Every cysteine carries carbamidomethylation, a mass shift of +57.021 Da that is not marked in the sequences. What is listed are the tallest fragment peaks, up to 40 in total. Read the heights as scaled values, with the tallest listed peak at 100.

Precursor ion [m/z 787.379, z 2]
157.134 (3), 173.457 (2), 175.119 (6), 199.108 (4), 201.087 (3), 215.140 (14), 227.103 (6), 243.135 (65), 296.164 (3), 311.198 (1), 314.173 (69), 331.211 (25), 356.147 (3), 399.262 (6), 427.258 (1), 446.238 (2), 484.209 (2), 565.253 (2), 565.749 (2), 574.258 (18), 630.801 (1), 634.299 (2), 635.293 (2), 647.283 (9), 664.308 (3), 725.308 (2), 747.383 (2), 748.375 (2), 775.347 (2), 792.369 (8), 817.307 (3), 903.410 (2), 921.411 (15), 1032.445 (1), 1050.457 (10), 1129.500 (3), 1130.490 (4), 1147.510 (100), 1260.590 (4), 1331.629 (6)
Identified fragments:
m/z 1147.510: y9
m/z 314.173: b3
m/z 243.135: b2
m/z 331.211: y3
m/z 574.258: y9++
m/z 921.411: y7
m/z 215.140: a2
m/z 1050.457: y8
m/z 647.283: y5-NH3
m/z 792.369: y6
m/z 227.103: internal PE
m/z 399.262: a4
m/z 1331.629: y11
m/z 175.119: y1
m/z 199.108: internal PE-CO
m/z 1260.590: y10
m/z 1130.490: y9-NH3
m/z 201.087: internal EA
m/z 356.147: internal PEE
m/z 664.308: y5
m/z 296.164: b3-H2O
m/z 1129.500: y9-H2O
m/z 817.307: internal PEEQW[+31.9898]D
m/z 446.238: y4
m/z 565.749: y9-NH3++
m/z 565.253: y9-H2O++
m/z 484.209: internal PEEQ
m/z 775.347: y6-NH3
m/z 630.801: y10++
m/z 1032.445: y8-H2O
m/z 427.258: b4
First choice: LEALPEEQW[+31.9898]DGVR
P(correct): 90%
Close rivals: none
Elemental formula: C68H104N18O25; Share of listed intensity explained: 96%; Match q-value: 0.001; Protein match: 2-hydroxyglutaryl-CoA dehydratase D-component (hgdB, D5RC19); Order not fixed by the main ion series: L1-E2, G11-V12

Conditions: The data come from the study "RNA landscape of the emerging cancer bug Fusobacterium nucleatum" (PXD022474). In terms of species, the sample is from Fusobacterium nucleatum subsp. nucleatum ATCC 23726. The study maps the RNA landscape of Fusobacterium nucleatum and tests the regulatory sRNA FoxI by proteomics. Total protein or outer membrane fractions were analysed from bacteria carrying an empty vector, a FoxI overexpression plasmid, or a plasmid expressing the mutant FoxI-3C, with a gel region of interest analysed. Digestion: trypsin. Fragmentation was carried out by HCD, with Orbitrap Fusion as the instrument.